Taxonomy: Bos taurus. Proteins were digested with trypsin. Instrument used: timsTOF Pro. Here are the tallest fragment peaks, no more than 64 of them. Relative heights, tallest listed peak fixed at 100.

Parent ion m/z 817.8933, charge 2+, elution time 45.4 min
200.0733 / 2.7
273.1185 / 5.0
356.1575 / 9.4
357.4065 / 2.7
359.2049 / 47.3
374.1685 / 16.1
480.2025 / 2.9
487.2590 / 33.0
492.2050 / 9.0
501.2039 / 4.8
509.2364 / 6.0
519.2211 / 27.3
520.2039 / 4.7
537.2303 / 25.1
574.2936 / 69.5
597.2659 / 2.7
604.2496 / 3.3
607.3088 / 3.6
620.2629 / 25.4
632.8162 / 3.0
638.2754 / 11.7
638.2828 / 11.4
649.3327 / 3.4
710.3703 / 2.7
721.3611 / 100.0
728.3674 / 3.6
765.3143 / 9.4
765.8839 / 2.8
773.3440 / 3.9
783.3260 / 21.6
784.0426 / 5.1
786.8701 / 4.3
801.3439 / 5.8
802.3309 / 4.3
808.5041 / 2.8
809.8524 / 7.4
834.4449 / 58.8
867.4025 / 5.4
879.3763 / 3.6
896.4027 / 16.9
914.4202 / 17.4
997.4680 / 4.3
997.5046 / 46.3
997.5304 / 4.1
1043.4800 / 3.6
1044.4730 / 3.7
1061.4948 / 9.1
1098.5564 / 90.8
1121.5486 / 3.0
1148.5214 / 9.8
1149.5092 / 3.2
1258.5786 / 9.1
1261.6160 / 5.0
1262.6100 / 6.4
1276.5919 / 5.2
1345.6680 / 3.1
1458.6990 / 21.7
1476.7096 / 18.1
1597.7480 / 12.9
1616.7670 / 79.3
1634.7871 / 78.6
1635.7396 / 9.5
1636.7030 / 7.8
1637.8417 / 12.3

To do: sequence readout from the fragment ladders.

Precursor at m/z 817.8933 and 2+, hence neutral mass 1633.772 Da.

In the y series, reading runs from the C-terminus and begins at water plus a proton (19.018):
y(n) 359.2049: +340.1871 = residues not identified by this step
y(n) 487.2590: +128.0541 = Q
y(n) 574.2936: +87.0346 = S
y(n) 721.3611: +147.0675 = F
y(n) 834.4449: +113.0838 = L/I
y(n) 997.5046: +163.0597 = Y
y(n) 1098.5564: +101.0518 = T
y(n) 1261.6160: +163.0596 = Y
y(n) 1476.7096: +215.0936 = a gap consistent with N + T, or Q + S
End of the y ladder to MH+: 158.07 = a gap consistent with A + S, or G + T

b series read N-terminus first; origin at a proton (1.007):
b(n) 273.1185: +272.1112 = residues not identified by this step
b(n) 374.1685: +101.0500 = T
b(n) 537.2303: +163.0618 = Y
b(n) 638.2754: +101.0451 = T
b(n) 801.3439: +163.0685 = Y
b(n) 914.4202: +113.0763 = L/I
b(n) 1061.4948: +147.0746 = F
b(n) 1148.5214: +87.0266 = S
b(n) 1276.5919: +128.0705 = Q
What is left from the last b ion to MH+ less water: 340.18 = residues not identified by this step

Between the cleavages of b 273.1185 and y 1476.7096, by the precursor mass: 114.04 = N

What the steps support is <gap 158.07>NTYTYLFSQ<gap 340.1871>; they leave the rest open. L stands for leucine or isoleucine, which have the same mass.

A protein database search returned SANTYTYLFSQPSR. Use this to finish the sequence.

SA weighs 158.069, for the gap of 158.07.
PSR weighs 340.186, for the gap of 340.1871.
Its calculated mass is 1633.774 Da, and the precursor gives 1633.772.

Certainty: 99%
Ion assignments: 273.1185 [b(3)], 356.1575 [b(4)-H2O], 359.2049 [y(3)], 374.1685 [b(4)], 487.2590 [y(4)], 509.2364 [a(5)], 519.2211 [b(5)-H2O], 520.2039 [b(5)-NH3], 537.2303 [b(5)], 574.2936 [y(5)], 620.2629 [b(6)-H2O], 638.2754 [b(6)], 721.3611 [y(6)], 773.3440 [a(7)], 783.3260 [b(7)-H2O], 801.3439 [b(7)], 834.4449 [y(7)], 896.4027 [b(8)-H2O], 914.4202 [b(8)], 997.5046 [y(8)], 1043.4800 [b(9)-H2O], 1044.4730 [b(9)-NH3], 1061.4948 [b(9)], 1098.5564 [y(9)], 1148.5214 [b(10)], 1258.5786 [b(11)-H2O], 1261.6160 [y(10)], 1262.6100 [y(10) 13C], 1276.5919 [b(11)], 1458.6990 [y(12)-H2O], 1476.7096 [y(12)], 1634.7871 [prec]